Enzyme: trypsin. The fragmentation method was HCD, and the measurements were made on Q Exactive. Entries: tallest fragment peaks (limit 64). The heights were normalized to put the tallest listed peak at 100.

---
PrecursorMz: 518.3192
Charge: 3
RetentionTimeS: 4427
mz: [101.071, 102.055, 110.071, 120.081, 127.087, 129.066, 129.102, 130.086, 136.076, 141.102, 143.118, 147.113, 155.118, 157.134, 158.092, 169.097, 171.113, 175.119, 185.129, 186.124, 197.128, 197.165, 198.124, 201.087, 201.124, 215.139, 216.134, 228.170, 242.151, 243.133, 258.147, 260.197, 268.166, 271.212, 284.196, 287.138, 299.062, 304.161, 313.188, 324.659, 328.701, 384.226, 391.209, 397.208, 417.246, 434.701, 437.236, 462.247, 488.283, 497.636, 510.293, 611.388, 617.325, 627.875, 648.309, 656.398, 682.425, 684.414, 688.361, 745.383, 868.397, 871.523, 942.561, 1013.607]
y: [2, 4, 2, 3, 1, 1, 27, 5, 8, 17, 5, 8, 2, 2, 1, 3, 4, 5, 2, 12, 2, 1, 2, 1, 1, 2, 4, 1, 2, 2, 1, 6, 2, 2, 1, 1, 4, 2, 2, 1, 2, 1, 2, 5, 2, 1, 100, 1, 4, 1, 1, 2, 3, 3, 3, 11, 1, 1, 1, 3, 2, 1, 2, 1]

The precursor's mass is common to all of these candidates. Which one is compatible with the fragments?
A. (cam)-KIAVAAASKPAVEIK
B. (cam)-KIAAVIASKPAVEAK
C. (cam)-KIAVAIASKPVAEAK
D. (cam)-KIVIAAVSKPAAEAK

Answer: A
Matching the b and y ions to the spectrum gives 12 for A, 5 for B, 5 for C and 4 for D.

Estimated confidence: 0.85
Other candidates: K(cam)IAVAAASKPAVEIK, probability 0.05
Annotation, taking the likeliest candidate:
102.055,imm(E)
129.102,y1-H2O
130.086,y1-NH3
141.102,b2-H2O++
147.113,y1
186.124,b1
242.151,int(AVA)
260.197,y2
268.166,int(PAV)
271.212,a2
284.196,int(IAV)
313.188,int(SKP)
328.701,y6++
384.226,int(ASKP)
397.208,int(PAVE)
510.293,int(PAVEI)
611.388,b6
627.875,y13++
656.398,y6
682.425,b7
684.414,y14++
871.523,y8
942.561,y9
1013.607,y10